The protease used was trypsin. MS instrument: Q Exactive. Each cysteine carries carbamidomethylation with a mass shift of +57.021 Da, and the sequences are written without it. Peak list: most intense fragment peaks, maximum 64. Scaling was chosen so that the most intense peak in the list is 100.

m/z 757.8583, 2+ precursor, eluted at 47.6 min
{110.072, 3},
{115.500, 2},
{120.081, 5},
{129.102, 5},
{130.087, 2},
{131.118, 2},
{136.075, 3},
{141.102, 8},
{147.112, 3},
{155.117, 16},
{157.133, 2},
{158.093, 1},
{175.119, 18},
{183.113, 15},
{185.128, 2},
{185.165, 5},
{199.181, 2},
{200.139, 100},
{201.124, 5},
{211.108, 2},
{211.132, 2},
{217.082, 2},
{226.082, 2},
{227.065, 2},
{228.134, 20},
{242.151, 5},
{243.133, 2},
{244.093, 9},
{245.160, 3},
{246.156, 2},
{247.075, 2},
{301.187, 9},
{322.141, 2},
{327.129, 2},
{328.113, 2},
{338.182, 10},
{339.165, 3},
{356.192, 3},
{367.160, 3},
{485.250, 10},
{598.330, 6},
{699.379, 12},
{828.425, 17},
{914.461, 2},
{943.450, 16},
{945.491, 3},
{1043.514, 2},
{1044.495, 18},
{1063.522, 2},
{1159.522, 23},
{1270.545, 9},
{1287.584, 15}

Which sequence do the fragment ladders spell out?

Since the precursor at m/z 757.8583 has charge 2+, its neutral mass is 1513.702 Da.

y ions: C-terminus first, starting mass water plus a proton (19.018):
y1 175.119: +156.101 = R
y2 338.182: +163.063 = Y
y3 485.250: +147.068 = F
y4 598.330: +113.080 = L/I
y5 699.379: +101.049 = T
y6 828.425: +129.046 = E
y7 943.450: +115.025 = maybe D
y8 1044.495: +101.045 = T
y9 1159.522: +115.027 = D
y10 1287.584: +128.062 = Q
Gap between the last y ion and the whole peptide (MH+): 227.13 = a gap that may be A + R, or L/I + N, or Q + V (this step gives no order)

Beginning at a proton (1.007), read the b ions from the N-terminus:
b2 228.134: +227.127 = a gap that may be A + R, or L/I + N, or Q + V (this step gives no order)
b3 356.192: +128.058 = Q

So far the sequence reads <227.127>QDT<115.025>ETLFYR, with masses in place of the unread parts. Read L as L or I.

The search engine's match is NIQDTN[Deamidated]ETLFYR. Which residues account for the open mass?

NI accounts for the 227.127 gap (calc. 227.127).
N[Deamidated] accounts for the 115.025 gap (calc. 115.027).
Whole peptide: calculated 1513.705 Da, measured 1513.702.

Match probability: 99%
Fragment annotation: 120.081 -> Imm-F, 136.075 -> Imm-Y, 158.093 -> y1-NH3, 175.119 -> y1, 200.139 -> a2, 211.108 -> b2-NH3, 217.082 -> internal DT, 228.134 -> b2, 242.151 -> internal IQ, 244.093 -> internal QD, 338.182 -> y2, 339.165 -> b3-NH3, 356.192 -> b3, 485.250 -> y3, 598.330 -> y4, 699.379 -> y5, 828.425 -> y6, 943.450 -> y7, 1044.495 -> y8, 1159.522 -> y9, 1270.545 -> y10-NH3, 1287.584 -> y10